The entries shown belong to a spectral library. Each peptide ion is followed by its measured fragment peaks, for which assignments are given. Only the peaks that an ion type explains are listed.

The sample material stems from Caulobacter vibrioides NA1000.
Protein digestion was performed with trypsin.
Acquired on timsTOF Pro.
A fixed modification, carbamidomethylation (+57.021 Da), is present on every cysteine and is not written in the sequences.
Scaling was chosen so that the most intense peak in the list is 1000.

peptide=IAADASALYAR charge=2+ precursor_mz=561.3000
	258.108 [226] = internal AAD
	353.182 [205] = b4-H2O
	392.193 [212] = y3-NH3
	409.220 [661] = y3
	504.766 [175] = y10^2+
	522.307 [216] = y4
	593.345 [325] = y5
	662.362 [113] = y6-H2O
	680.370 [1000] = y6
	751.412 [557] = y7
	866.441 [341] = y8
	990.502 [118] = y10-H2O
	1008.502 [668] = y10
Confidence: 0.99

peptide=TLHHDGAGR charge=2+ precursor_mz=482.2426
	352.204 [83] = b3
	360.197 [506] = y4
	366.674 [107] = b7^2+
	375.176 [347] = y7^2+
	431.726 [90] = y8^2+
	458.201 [99] = y5-NH3
	475.227 [414] = y5
	595.268 [101] = y6-NH3
	612.289 [1000] = y6
	749.341 [244] = y7
Confidence: 0.99

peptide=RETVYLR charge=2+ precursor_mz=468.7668
	359.198 [21] = a3
	370.173 [15] = b3-NH3
	387.194 [78] = b3
	451.260 [17] = y3
	460.253 [212] = p-NH3^2+
	486.268 [43] = b4
	621.333 [31] = a5
	632.303 [43] = b5-NH3
	649.331 [185] = b5
	651.380 [176] = y5
	780.421 [42] = y6
	936.527 [1000] = p
Confidence: 0.98